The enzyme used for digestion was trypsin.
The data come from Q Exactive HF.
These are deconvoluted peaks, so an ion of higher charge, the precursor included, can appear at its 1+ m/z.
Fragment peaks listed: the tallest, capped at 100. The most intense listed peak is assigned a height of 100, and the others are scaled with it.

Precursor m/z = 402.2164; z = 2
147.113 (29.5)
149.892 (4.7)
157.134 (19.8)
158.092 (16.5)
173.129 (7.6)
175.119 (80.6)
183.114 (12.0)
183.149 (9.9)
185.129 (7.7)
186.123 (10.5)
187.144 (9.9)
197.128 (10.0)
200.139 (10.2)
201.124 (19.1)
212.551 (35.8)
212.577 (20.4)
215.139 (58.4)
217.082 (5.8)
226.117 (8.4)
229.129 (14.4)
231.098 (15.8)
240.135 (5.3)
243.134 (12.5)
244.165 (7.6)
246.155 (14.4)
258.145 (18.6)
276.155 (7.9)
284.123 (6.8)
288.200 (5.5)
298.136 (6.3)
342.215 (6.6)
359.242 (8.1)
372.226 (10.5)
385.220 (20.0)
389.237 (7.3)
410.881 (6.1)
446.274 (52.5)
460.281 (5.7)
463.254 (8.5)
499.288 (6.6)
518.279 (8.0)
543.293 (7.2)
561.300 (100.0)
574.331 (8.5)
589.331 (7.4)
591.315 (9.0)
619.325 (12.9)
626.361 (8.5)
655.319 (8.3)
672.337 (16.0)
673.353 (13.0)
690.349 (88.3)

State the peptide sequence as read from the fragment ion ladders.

The 2+ precursor at m/z 402.2164 corresponds to a neutral mass of 802.418 Da.

The y ladder begins at 19.018 (water plus a proton) and is read from the C-terminus:
y1 175.119: +156.101 = R
y2 246.155: +71.036 = A
y3 359.242: +113.087 = L/I
y4 446.274: +87.032 = S
y5 561.300: +115.026 = D
y6 690.349: +129.049 = E
Last y -> MH+ (whole peptide): 113.08 = L/I

The peptide matched here is LEDSLAR; its mass is calculated as 802.418 Da. Telling L from I takes more than these masses.

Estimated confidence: 0.99
What each peak is:
* 157.134 = int(LA-CO)
* 158.092 = y1-NH3
* 173.129 = int(SL-CO)
* 175.119 = y1
* 183.114 = int(SL-H2O)
* 185.129 = int(LA)
* 201.124 = int(SL)
* 215.139 = a2
* 229.129 = y2-NH3
* 243.134 = b2
* 246.155 = y2
* 342.215 = y3-NH3
* 359.242 = y3
* 446.274 = y4
* 543.293 = y5-H2O
* 561.300 = y5
* 672.337 = y6-H2O
* 690.349 = y6